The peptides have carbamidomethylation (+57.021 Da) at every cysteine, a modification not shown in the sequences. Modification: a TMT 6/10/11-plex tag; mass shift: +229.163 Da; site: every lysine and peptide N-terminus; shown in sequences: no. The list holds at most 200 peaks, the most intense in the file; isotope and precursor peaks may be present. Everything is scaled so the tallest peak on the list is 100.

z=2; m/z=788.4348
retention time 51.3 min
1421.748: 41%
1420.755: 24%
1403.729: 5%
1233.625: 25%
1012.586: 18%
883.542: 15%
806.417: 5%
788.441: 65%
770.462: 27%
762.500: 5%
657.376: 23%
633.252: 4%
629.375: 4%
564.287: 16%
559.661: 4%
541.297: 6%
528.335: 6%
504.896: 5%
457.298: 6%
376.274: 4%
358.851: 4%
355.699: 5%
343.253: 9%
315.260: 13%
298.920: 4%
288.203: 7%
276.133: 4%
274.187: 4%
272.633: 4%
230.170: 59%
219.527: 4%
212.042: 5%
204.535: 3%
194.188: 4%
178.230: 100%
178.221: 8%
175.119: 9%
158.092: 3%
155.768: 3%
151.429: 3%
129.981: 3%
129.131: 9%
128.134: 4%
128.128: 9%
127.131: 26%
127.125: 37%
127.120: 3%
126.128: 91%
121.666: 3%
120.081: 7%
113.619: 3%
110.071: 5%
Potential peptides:
1. INAELLEFQNR	99%
Precursor error: -4.4 ppm; Share of listed intensity explained: 63%; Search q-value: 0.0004; Protein: Dynein, axonemal, heavy chain 8 (Dnah8, F1MAM6); Species: Rattus norvegicus; Observed mass: 1574.855 Da
Fragment assignments: 120.081 immonium F | 126.128 tag reporter | 127.120 tag reporter | 127.125 tag reporter | 127.131 tag reporter | 128.128 tag reporter | 128.134 tag reporter | 129.131 tag reporter | 158.092 y1-NH3 | 175.119 y1 | 230.170 cleaved tag | 315.260 a1 | 343.253 b1 | 457.298 b2 | 528.335 b3 | 564.287 y4 | 657.376 b4 | 770.462 b5 | 788.441 precursor++ | 806.417 y6 | 883.542 b6 | 1012.586 b7 | 1233.625 y10

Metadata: The sample was obtained from Rattus norvegicus. Digestion: trypsin. Instrument: Q Exactive, HCD.